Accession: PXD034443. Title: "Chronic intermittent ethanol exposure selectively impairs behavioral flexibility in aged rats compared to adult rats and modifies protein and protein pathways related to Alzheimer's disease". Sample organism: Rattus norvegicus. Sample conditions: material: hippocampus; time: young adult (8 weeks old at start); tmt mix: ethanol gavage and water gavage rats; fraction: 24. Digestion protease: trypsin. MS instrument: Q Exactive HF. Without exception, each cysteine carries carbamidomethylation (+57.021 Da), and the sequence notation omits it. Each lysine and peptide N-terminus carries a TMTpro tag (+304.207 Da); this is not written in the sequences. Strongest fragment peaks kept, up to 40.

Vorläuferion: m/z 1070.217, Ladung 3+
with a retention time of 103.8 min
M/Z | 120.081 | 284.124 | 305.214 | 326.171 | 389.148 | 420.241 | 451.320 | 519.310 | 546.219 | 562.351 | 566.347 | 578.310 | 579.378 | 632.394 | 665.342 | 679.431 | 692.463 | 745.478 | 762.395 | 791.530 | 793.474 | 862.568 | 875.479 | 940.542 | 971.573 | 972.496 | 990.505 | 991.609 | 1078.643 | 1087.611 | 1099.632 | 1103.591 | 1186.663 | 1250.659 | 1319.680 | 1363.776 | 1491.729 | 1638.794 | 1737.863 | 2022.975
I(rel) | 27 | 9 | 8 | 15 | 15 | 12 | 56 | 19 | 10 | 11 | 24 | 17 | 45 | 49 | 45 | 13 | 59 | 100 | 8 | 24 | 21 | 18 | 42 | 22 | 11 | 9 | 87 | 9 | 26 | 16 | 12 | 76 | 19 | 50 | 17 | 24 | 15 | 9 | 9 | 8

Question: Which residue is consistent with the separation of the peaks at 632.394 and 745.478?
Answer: The match is leucine or isoleucine (L/I): gap 113.084, residue mass 113.084.

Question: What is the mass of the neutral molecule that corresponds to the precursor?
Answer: 3207.629 Da, which is the difference m/z − 1.00728 multiplied by 3.

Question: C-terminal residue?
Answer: That is lysine (K).

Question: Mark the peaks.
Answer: 451.320 y1 +K | 566.347 y2 +D | 679.431 y3 +L | 793.474 y4 +N | 940.542 y5 +F | 1087.611 y6 +F | 2022.975 y14 | 420.241 b1 +D | 519.310 b2 +V | 632.394 b3 +I | 745.478 b4 +L | 971.573 b6 +PE | 1099.632 b7 +Q | 1186.663 b8 +S | 284.124 internal PGE | 546.219 internal PGEFD | 120.081 immonium F | 305.214 cleaved tag

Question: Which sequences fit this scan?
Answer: DVILPEQSPGEFDFNEFFNLDK
Assignment confidence: 99%
Also possible: none